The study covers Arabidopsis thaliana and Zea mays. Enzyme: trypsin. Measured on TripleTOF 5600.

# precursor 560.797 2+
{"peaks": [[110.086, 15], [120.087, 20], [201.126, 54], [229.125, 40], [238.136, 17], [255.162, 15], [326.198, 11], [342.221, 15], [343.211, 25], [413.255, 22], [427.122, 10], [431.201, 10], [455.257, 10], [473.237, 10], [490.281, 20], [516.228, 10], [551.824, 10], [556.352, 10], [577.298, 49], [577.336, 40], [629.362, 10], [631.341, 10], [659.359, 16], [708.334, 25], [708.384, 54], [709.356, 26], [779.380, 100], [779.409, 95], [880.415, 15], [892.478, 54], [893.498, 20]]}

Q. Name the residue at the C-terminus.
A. The residue is arginine (R).

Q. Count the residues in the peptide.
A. Residues: 10.

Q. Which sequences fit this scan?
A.
1. DILAMSFAPR (0.99)

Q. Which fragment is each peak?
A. {"779.380": "y(7)", "201.126": "a(2)", "892.478": "y(8)", "577.298": "y(5)", "229.125": "b(2)", "343.211": "y(3)", "708.334": "y(6)", "413.255": "b(4)", "490.281": "y(4)", "473.237": "y(4)-17", "631.341": "b(6)"}

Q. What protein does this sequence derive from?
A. Methyltransferase (LOC101027245, K7TZA6, Zea mays), residues 260 to 269 (not unique: other genes encoding it, 3).

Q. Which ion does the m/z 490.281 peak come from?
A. The ion observed at m/z 490.281 is y(4). It represents the last 4 residues (FAPR), charge 1+.